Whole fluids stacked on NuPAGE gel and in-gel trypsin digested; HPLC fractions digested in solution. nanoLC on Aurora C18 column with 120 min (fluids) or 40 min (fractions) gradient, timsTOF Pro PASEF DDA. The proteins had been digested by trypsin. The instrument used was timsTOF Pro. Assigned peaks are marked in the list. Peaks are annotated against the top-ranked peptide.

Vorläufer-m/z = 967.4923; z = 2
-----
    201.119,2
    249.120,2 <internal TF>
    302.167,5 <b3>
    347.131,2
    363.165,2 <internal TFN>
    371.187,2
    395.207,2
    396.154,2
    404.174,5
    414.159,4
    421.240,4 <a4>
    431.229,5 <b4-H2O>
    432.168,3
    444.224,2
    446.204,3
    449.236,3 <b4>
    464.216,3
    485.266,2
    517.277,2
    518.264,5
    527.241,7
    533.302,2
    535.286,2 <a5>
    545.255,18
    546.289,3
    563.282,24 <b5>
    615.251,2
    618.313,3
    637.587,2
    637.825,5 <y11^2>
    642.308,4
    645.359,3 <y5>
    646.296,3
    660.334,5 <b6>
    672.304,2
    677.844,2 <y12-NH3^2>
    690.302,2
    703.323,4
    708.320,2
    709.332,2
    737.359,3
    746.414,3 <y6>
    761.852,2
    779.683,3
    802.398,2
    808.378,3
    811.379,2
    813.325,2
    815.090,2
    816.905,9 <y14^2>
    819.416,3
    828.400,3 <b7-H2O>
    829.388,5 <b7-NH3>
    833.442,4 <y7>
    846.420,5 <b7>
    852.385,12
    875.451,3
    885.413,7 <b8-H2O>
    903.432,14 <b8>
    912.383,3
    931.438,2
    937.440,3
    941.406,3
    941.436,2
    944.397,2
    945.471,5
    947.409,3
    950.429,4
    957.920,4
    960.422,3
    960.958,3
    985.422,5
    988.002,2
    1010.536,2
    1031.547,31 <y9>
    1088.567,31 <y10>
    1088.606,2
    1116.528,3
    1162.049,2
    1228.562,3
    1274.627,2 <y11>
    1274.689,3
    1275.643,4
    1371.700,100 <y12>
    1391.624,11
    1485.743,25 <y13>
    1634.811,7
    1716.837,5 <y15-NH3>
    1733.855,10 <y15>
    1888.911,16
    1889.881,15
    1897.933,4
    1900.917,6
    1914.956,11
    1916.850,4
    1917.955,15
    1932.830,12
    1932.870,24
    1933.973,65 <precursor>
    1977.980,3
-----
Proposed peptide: TVTFNPWGPTSTQQLTR
Match confidence: 99%
PTMs: none
Monoisotopic mass: 1932.9694 Da
Mass error: +0.3 ppm
Backbone bonds with an ion: 10 of 16
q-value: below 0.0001